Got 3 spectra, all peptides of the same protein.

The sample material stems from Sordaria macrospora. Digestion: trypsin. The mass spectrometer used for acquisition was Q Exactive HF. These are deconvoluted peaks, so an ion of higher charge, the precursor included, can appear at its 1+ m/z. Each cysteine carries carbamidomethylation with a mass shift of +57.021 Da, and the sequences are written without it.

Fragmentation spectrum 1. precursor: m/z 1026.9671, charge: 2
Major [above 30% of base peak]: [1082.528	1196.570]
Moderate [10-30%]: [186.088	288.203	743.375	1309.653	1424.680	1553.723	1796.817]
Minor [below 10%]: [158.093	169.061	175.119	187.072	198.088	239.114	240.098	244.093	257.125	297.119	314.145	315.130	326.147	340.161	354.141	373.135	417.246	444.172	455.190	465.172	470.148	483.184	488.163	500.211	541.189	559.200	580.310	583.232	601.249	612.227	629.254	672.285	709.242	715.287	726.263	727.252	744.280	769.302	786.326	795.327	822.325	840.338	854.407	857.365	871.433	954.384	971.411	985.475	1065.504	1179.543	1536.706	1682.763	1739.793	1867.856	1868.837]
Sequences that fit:
1. NAAGGEEDLNPNQYYEIR | 0.99
Peak identities: 1082.528 y8 | 1196.570 y9 | 1309.653 y10 | 1424.680 y11 | 1553.723 y12 | 186.088 b2 | 1796.817 y15 | 288.203 y2 | 743.375 y5 | 580.310 y4 | 417.246 y3 | 257.125 b3 | 175.119 y1 | 1065.504 y8-NH3 | 871.433 y6 | 158.093 a2 | 985.475 y7 | 1682.763 y13 | 1739.793 y14 | 744.280 b8 | 857.365 b9 | 1179.543 y9-NH3 | 971.411 b10 | 840.338 b9-NH3 | 315.130 internal AGGE | 244.093 internal GGE | 240.098 b3-NH3 | 483.184 b6-NH3 | 500.211 b6 | 326.147 internal NPN | 354.141 b5-NH3 | 954.384 b10-NH3 | 373.135 internal GGEE | 187.072 internal GE | 314.145 b4 | 455.190 internal QYY | 612.227 b7-NH3 | 1867.856 y16 | 629.254 b7 | 340.161 internal PNQ | 297.119 b4-NH3 | 727.252 b8-NH3 | 169.061 b2-NH3 | 239.114 b3-H2O | 854.407 y6-NH3 | 795.327 internal PNQYYE | 1536.706 y12-NH3 | 726.263 b8-H2O

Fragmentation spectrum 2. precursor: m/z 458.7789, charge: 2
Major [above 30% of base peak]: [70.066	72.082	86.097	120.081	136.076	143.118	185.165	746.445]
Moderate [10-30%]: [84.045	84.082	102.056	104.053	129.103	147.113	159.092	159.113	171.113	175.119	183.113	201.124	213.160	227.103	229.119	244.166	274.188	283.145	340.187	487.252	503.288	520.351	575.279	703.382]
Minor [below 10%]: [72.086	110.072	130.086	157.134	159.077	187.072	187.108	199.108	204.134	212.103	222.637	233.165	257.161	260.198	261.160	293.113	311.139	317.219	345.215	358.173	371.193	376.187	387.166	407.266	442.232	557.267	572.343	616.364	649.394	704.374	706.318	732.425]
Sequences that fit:
1. VAPELFLK | 0.99
Peak identities: 746.445 y6 | 72.082 imm. V | 86.097 imm. L/I | 70.066 imm. P | 143.118 a2 | 120.081 imm. F | 147.113 y1 | 171.113 b2 | 227.103 internal PE | 129.103 y1-H2O | 340.187 internal PEL | 520.351 y4 | 102.056 imm. E | 503.288 internal ELFL | 84.045 imm. E-H2O | 84.082 imm. K-NH3 | 260.198 y2 | 199.108 internal PE-CO | 130.086 y1-NH3 | 261.160 internal LF | 649.394 y5 | 233.165 internal LF-CO | 407.266 y3

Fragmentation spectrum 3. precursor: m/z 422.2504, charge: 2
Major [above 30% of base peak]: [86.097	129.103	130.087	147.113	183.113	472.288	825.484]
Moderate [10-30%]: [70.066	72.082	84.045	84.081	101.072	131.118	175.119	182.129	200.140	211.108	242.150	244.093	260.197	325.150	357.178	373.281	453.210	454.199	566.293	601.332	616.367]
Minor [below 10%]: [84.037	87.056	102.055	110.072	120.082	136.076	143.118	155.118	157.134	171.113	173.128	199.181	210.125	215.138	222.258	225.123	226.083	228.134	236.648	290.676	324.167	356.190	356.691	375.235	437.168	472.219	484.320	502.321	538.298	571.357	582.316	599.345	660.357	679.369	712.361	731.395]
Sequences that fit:
1. QVNELLK | 0.99
Peak identities: 86.097 imm. L/I | 147.113 y1 | 129.103 y1-H2O | 130.087 y1-NH3 | 566.293 b5-H2O | 260.197 y2 | 616.367 y5 | 453.210 b4-H2O | 72.082 imm. V | 244.093 internal NE | 200.140 a2 | 84.045 imm. E-H2O | 84.081 imm. K-NH3 | 357.178 internal NEL | 373.281 y3 | 325.150 b3-NH3 | 101.072 a1 | 211.108 b2-NH3 | 210.125 b2-H2O | 87.056 imm. N | 102.055 imm. E | 599.345 y5-NH3 | 502.321 y4 | 324.167 b3-H2O | 226.083 internal NE-H2O | 228.134 b2

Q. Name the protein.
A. lysine--tRNA ligase (SMACR_01083, A0A8S8ZWU0).

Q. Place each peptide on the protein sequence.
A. NAAGGEEDLNPNQYYEIR (65-82), QVNELLK (85-91), VAPELFLK (316-323).

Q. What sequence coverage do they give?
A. Coverage by residue: 33 of 618 (5%).